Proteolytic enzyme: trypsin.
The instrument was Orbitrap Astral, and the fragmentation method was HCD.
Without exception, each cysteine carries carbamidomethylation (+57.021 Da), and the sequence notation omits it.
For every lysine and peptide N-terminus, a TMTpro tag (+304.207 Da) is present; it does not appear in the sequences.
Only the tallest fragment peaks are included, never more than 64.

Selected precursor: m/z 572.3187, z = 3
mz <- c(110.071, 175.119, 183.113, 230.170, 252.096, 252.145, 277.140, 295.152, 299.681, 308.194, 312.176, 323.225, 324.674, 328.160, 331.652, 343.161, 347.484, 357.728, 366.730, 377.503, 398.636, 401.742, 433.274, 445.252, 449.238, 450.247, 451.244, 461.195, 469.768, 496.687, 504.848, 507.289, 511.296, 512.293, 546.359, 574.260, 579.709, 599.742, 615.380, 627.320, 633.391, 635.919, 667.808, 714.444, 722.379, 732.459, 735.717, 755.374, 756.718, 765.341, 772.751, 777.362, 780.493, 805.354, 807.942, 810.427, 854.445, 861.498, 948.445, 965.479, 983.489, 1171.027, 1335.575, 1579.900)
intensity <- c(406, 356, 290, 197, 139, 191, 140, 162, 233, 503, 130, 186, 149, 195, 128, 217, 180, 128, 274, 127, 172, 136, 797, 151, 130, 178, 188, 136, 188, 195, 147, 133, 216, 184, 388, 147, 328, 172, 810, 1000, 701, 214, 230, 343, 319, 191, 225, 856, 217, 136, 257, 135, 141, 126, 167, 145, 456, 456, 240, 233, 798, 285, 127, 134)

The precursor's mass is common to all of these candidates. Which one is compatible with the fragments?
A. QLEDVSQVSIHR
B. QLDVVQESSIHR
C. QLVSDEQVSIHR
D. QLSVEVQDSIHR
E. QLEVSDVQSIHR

Choice D, QLSVEVQDSIHR. b and y ions that find a matching peak: 5 for A, 5 for B, 7 for C, 12 for D and 7 for E.

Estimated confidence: 99%
What each peak is: 110.07 imm(H) | 175.12 y1 | 295.15 y2-NH3 | 312.18 y2 | 343.16 internal VQD | 433.27 b1 | 512.29 y4 | 546.36 b2 | 615.38 b3-H2O | 627.32 y5 | 633.39 b3 | 714.44 b4-H2O | 732.46 b4 | 755.37 y6 | 854.45 y7 | 861.50 b5 | 965.48 y8-H2O | 983.49 y8